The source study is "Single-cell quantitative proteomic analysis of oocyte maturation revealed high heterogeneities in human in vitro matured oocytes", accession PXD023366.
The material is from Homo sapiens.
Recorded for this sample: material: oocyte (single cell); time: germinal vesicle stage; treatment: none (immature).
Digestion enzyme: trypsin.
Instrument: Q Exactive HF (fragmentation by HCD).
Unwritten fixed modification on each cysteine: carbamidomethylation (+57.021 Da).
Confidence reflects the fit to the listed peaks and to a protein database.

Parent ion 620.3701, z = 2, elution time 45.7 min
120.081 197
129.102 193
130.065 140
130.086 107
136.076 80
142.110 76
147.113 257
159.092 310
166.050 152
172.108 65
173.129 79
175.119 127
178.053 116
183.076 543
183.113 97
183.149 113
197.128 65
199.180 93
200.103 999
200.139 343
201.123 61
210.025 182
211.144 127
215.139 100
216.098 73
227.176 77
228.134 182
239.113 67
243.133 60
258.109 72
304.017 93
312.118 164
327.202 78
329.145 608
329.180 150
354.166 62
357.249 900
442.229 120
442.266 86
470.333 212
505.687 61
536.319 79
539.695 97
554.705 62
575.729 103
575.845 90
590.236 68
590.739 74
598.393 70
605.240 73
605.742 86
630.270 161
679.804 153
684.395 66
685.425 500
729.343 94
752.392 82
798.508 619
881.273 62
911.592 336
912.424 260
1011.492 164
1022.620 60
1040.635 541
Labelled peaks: [(129.102, "y1-H2O"), (130.086, "y1-NH3"), (147.113, "y1"), (172.108, "a2"), (173.129, "int LS-CO"), (183.076, "b2-NH3"), (183.113, "int LS-H2O"), (183.149, "int LP-CO"), (199.180, "int IL-CO"), (200.103, "b2"), (201.123, "int LS"), (211.144, "int LP"), (215.139, "int EI-CO"), (216.098, "int SQ"), (227.176, "int IL"), (243.133, "int EI"), (258.109, "int QE"), (312.118, "b3-NH3"), (329.145, "b3"), (329.180, "int LSQ"), (357.249, "y3"), (442.229, "b4"), (442.266, "int ILSQ"), (470.333, "y4"), (575.845, "y10-H2O++"), (598.393, "y5"), (685.425, "y6"), (752.392, "b7-H2O"), (798.508, "y7"), (911.592, "y8"), (1022.620, "y9-H2O"), (1040.635, "y9")]
Likeliest peptide: AQEILSQLPIK - almost certain
Modified residues: none
Chemical formula: C56H98N14O17
Calculated monoisotopic mass: 1238.7234 Da
Precursor mass error: +1.8 ppm
Explained intensity: 66%
From protein: Glutaredoxin-1 (GLRX, P35754)
Organism: Homo sapiens
Measured neutral mass: 1238.726 Da
Another precursor seems to contribute: NLVCTDLFTR/2 at m/z 619.82, with y1 175.119, b2 228.134, b3 327.202, y4 536.319, y7 912.424, y8 1011.492